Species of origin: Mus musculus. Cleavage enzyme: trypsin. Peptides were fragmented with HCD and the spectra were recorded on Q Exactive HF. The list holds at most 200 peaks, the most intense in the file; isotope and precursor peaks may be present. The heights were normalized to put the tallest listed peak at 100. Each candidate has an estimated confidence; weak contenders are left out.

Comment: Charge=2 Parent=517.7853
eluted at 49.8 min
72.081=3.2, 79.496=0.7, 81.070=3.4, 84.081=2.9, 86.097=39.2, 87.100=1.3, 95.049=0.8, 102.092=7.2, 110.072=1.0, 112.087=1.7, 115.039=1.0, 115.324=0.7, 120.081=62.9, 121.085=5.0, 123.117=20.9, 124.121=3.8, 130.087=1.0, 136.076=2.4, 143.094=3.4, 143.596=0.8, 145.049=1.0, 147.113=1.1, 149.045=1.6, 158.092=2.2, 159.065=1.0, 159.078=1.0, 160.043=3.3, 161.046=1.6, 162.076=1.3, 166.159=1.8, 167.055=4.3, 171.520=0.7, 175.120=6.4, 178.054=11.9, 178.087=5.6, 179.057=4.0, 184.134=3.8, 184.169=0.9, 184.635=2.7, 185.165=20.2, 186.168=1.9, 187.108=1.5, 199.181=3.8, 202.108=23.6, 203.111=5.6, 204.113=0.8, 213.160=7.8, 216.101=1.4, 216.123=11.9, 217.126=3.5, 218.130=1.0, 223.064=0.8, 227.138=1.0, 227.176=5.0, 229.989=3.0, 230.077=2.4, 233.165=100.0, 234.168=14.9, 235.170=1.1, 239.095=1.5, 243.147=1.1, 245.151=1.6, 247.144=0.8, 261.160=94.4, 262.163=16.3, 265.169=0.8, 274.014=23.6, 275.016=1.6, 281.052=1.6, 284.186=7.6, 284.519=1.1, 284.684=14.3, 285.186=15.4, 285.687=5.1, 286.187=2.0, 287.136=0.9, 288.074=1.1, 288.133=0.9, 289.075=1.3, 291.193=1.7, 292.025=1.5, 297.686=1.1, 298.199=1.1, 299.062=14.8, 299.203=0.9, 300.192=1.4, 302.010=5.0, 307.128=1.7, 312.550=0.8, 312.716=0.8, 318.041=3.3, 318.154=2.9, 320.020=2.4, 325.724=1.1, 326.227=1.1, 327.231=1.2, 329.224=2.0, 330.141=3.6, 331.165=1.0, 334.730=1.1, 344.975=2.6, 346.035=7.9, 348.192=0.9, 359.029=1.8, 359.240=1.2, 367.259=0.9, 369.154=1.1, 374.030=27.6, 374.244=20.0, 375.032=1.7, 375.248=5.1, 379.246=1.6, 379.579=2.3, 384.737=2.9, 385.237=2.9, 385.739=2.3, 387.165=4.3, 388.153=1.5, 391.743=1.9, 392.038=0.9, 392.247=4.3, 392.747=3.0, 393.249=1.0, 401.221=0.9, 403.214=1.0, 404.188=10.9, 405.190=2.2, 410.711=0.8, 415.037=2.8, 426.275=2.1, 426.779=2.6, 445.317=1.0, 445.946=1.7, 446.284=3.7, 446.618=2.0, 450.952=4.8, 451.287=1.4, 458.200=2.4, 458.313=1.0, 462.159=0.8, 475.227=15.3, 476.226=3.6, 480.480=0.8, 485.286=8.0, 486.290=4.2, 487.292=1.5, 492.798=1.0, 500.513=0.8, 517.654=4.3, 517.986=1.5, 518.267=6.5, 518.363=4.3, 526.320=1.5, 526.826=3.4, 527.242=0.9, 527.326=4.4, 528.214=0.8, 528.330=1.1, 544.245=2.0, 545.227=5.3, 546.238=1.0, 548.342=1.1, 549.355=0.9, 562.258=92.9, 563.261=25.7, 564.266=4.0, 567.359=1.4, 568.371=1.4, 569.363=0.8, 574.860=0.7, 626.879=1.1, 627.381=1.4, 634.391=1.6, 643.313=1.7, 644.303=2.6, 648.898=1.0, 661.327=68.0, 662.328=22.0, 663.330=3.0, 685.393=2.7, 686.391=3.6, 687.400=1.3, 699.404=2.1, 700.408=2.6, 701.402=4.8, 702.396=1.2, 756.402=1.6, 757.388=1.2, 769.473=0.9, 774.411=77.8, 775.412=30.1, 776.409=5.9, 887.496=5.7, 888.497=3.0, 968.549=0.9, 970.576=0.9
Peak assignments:
- 72.081: immonium V
- 86.097: immonium L/I
- 87.100: immonium L/I isotope
- 112.087: immonium R-NH3
- 120.081: immonium F
- 121.085: immonium F isotope
- 158.092: y1-NH3
- 159.078: int. SA
- 175.120: y1
- 185.165: int. LV-CO
- 186.168: int. LV-CO isotope
- 187.108: int. VS
- 199.181: int. LL-CO
- 213.160: int. LV
- 227.176: int. LL
- 230.077: int. GD(+57.02)
- 233.165: a2
- 234.168: a2 isotope
- 235.170: a2 2nd isotope
- 243.147: b2-H2O
- 261.160: b2
- 262.163: b2 isotope
- 300.192: int. LVS
- 330.141: y2-NH3
- 331.165: y6++
- 374.244: b3
- 375.248: b3 isotope
- 387.165: y3-NH3
- 404.188: y3
- 405.190: y3 isotope
- 458.200: y4-NH3
- 475.227: y4
- 476.226: y4 isotope
- 544.245: y5-H2O
- 545.227: y5-NH3
- 562.258: y5
- 563.261: y5 isotope
- 564.266: y5 2nd isotope
- 643.313: y6-H2O
- 644.303: y6-NH3
- 661.327: y6
- 662.328: y6 isotope
- 663.330: y6 2nd isotope
- 756.402: y7-H2O
- 757.388: y7-NH3
- 774.411: y7
- 775.412: y7 isotope
- 776.409: y7 2nd isotope
- 887.496: y8
- 888.497: y8 isotope
Best hit: FLLVSAGD(+57.02)R
Conf.: 75%
Could also be: n/a